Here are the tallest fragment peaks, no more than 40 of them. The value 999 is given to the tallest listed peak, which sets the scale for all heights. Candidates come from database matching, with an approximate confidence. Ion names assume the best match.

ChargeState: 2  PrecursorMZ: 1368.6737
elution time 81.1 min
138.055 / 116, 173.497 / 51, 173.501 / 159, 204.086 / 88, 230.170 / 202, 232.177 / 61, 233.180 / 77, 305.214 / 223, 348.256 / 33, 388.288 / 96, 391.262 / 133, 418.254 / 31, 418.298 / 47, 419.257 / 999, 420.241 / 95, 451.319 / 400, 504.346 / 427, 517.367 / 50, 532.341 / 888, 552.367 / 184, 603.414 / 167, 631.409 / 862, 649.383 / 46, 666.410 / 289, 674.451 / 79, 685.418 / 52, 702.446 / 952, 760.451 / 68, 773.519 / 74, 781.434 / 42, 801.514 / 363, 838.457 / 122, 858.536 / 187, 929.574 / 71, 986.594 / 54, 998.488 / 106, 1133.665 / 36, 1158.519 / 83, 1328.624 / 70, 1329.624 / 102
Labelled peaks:
305.214,cleaved tag
391.262,a1
419.257,b1
451.319,y1
504.346,a2
532.341,b2
552.367,y2
603.414,a3
631.409,b3
649.383,y3-NH3
666.410,y3
674.451,a4
685.418,b4-NH3
702.446,b4
773.519,a5
781.434,y4
801.514,b5
838.457,y5
858.536,b6
929.574,b7
986.594,b8
998.488,y6
1133.665,b9
1158.519,y7
1328.624,y9
1329.624,y9 isotope
Suggested sequence: [TMTpro]-NIVAVGAGFC[Carbamidomethyl]DGLC[Carbamidomethyl]C[Carbamidomethyl]GDNTK[TMTpro]
ID confidence: 0.99
Next best: -
Modifications: a TMTpro tag on the N-terminus, carbamidomethylation on C10, carbamidomethylation on C14, carbamidomethylation on C15 and a TMTpro tag on K20
Chemical formula: C102[13C]14H188N28[15N]4O37S3
Theoretical neutral mass: 2735.3326 Da
Error: +0.1 ppm
Matched intensity: 86%
Observed mass: 2735.333 Da
Order taken from the database: C10-D11, G12-L13

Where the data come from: The sample material stems from Rattus norvegicus. Experimental condition: material: whole brain. Enzyme used for proteolysis: trypsin. Acquisition: HCD on Orbitrap Fusion.